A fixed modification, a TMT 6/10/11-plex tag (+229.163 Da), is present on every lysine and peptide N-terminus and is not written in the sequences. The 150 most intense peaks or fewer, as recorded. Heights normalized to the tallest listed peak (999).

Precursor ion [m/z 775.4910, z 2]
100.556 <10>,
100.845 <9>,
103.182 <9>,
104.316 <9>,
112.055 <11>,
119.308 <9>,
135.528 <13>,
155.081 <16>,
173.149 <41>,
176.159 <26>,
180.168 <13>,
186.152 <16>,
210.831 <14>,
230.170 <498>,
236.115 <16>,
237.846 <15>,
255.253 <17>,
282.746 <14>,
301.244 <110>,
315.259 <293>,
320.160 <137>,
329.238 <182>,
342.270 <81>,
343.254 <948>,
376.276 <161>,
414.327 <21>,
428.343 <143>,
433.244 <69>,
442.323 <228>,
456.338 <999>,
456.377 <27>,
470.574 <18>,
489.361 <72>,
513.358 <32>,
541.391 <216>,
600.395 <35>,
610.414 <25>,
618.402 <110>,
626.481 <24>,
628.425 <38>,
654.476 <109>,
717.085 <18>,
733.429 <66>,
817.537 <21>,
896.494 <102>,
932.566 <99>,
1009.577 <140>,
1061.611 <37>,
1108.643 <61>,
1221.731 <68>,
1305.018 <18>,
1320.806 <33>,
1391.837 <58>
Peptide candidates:
* VLVLYDELK (prob. 0.45)
* VLVLYDEIK (prob. 0.45)
Measured neutral mass: 1548.967 Da
Fragment assignments for the first candidate:
  376.28 y1
  489.36 y2
  618.40 y3
  733.43 y4
  896.49 y5
  1009.58 y6
  1108.64 y7
  1221.73 y8
  329.24 b1
  442.32 b2
  541.39 b3
  654.48 b4
  817.54 b5
  932.57 b6
  1061.61 b7
  600.40 y3-H2O
  301.24 a1
  414.33 a2
  626.48 a4
  230.17 intact tag

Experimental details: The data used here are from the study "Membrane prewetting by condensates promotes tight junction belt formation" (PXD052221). The biological source of the sample is Canis lupus familiaris. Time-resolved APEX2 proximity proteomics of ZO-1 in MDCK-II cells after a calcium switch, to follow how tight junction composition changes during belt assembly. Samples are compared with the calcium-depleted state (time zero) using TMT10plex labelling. Sample conditions: strain: MDCK-II. Protease for the digest: trypsin. Acquisition instrument: Orbitrap Fusion Lumos.